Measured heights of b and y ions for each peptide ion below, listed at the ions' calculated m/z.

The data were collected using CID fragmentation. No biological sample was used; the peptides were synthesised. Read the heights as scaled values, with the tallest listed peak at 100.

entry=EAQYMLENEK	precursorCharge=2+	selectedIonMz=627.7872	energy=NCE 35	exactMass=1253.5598
# m/z (Th), RelativeIntensity, label
201.087, 2, b2
276.155, 5, y2
316.666, 1, y5^2+
329.146, 9, b3
382.186, 9, y6^2+
390.198, 40, y3
463.718, 3, y7^2+
492.209, 29, b4
519.241, 100, y4
527.747, 28, y8^2+
563.266, 27, y9^2+
632.325, 26, y5
736.333, 15, b6
763.365, 76, y6
865.376, 10, b7
926.429, 62, y7
979.419, 2, b8
1054.487, 6, y8
1108.462, 5, b9

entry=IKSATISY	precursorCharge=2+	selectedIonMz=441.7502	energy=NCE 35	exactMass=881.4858
# m/z (Th), RelativeIntensity, label
182.081, 68, y1
242.186, 33, b2
251.155, 7, b5^2+
269.113, 100, y2
329.218, 3, b3
351.213, 8, b7^2+
382.197, 14, y3
400.255, 20, b4
483.245, 22, y4
501.303, 15, b5
554.282, 2, y5
614.387, 88, b6
641.314, 47, y6
701.419, 85, b7
769.409, 15, y7

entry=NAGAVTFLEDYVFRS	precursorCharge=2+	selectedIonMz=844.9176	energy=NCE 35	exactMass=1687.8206
# m/z (Th), RelativeIntensity, label
243.109, 1, b3
262.151, 2, y2
314.146, 6, b4
409.219, 10, y3
413.214, 6, b5
508.288, 7, y4
514.262, 3, b6
661.330, 3, b7
671.351, 7, y5
752.378, 1, y13^2+
774.414, 6, b8
786.378, 12, y6
787.896, 5, y14^2+
792.396, 100, b14^2+
903.457, 3, b9
915.421, 20, y7
1018.484, 4, b10
1028.505, 20, y8
1175.573, 16, y9
1181.547, 6, b11
1276.621, 31, y10
1280.616, 10, b12
1375.689, 12, y11
1427.684, 5, b13
1446.726, 1, y12
1503.748, 3, y13

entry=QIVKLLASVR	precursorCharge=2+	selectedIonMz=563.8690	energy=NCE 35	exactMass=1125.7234
# m/z (Th), RelativeIntensity, label
175.119, 5, y1
242.150, 10, b2
274.187, 4, y2
291.702, 1, b5^2+
329.716, 2, y6^2+
341.218, 8, b3
361.219, 13, y3
393.763, 12, y7^2+
427.279, 2, b8^2+
432.257, 33, y4
443.298, 19, y8^2+
469.313, 9, b4
476.813, 4, b9^2+
499.840, 11, y9^2+
545.341, 100, y5
582.397, 6, b5
658.425, 61, y6
695.481, 8, b6
766.519, 5, b7
786.520, 43, y7
853.551, 2, b8
885.588, 60, y8
952.619, 5, b9
998.672, 2, y9

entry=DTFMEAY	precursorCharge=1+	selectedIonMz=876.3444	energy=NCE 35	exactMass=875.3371
# m/z (Th), RelativeIntensity, label
364.150, 4, b3
495.191, 5, b4
513.201, 3, y4
624.233, 28, b5
660.270, 3, y5
695.271, 100, b6
761.317, 2, y6

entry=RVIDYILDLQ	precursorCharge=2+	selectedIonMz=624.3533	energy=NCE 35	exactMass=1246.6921
# m/z (Th), RelativeIntensity, label
256.177, 1, b2
260.160, 20, y2
369.261, 5, b3
375.187, 23, y3
380.721, 1, b6^2+
437.263, 7, b7^2+
484.288, 9, b4
488.271, 44, y4
494.777, 40, b8^2+
551.319, 66, b9^2+
601.356, 29, y5
647.351, 21, b5
760.435, 63, b6
764.419, 5, y6
873.519, 58, b7
879.446, 5, y7
988.546, 68, b8
992.530, 1, y8
1101.630, 100, b9